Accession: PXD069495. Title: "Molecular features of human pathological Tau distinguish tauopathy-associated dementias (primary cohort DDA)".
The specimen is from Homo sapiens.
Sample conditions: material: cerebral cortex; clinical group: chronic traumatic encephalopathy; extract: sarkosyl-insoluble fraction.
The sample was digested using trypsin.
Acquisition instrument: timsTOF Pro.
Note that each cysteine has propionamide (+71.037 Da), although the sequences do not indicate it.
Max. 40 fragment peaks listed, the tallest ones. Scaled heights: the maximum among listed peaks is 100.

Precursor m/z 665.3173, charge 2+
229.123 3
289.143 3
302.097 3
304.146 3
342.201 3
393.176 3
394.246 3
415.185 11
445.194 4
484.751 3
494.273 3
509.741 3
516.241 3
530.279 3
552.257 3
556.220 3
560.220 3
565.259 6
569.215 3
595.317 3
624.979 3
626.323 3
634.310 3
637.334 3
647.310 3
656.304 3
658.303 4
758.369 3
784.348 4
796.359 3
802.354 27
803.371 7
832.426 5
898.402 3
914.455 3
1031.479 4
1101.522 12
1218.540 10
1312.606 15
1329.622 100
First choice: LDADIHTNTCR (0.90)
Share of listed intensity explained: 59%; Bonds covered: 3 of 10; Protein: Selenocysteine-specific elongation factor (EEFSEC, P57772); Position in protein: 433-443; Residues the ladder does not order: L1-D2, A3-D4, H6-R11
Marked peaks:
229.123: b2
302.097: int(DAD)
393.176: y6-NH3 2+
415.185: b4
647.310: b6-H2O
656.304: prec-H2O 2+
784.348: y6-H2O
802.354: y6
898.402: y7-NH3
1101.522: y9
1329.622: prec